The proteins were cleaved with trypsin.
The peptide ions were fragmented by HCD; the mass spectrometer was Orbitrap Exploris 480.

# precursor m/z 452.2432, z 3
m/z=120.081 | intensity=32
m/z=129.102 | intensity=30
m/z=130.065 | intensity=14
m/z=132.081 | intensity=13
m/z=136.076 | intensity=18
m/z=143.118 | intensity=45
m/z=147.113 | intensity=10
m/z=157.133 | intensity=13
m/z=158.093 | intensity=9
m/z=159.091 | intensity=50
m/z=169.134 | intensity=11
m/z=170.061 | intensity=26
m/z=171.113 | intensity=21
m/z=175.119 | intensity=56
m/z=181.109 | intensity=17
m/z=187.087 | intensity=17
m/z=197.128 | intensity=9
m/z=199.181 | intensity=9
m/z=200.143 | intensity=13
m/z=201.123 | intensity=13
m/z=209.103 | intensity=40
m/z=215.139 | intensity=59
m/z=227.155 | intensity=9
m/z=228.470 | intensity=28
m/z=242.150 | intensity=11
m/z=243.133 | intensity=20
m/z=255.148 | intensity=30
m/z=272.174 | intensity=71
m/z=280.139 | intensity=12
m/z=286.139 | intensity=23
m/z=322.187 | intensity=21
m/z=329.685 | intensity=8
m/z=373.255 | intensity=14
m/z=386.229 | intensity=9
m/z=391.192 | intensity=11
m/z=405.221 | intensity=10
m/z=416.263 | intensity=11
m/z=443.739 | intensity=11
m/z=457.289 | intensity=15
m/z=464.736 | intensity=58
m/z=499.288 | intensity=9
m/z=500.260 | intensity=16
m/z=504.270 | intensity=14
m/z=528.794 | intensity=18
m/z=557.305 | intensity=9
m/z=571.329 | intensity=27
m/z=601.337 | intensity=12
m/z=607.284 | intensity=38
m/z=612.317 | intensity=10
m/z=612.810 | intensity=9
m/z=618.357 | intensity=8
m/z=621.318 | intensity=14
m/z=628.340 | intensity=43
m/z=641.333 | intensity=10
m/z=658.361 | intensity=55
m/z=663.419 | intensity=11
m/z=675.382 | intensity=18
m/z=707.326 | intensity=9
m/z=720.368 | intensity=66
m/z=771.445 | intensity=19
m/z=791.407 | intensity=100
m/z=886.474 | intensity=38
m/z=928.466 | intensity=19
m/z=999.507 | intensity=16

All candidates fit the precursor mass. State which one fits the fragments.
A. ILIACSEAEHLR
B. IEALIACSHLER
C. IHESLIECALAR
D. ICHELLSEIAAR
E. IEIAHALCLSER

E fits best. Matched b and y ions per candidate: 3 for A, 6 for B, 2 for C, 2 for D and 11 for E.

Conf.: firm
Peak annotations: 158.093 = y1-NH3+, 175.119 = y1+, 215.139 = a2+, 243.133 = b2+, 280.139 = int. AHA, 322.187 = int. IAH, 391.192 = y3+, 464.736 = y8++, 500.260 = y9++, 607.284 = y5+, 612.317 = y11-H2O++, 612.810 = y11-NH3++, 621.318 = y11++, 720.368 = y6+, 791.407 = y7+, 928.466 = y8+, 999.507 = y9+
Likely also present: WIGLDLSNGKPR [z=3] - 457.289 = y4+, 571.329 = y5+, 658.361 = y6+, 771.445 = y7+, 886.474 = y8+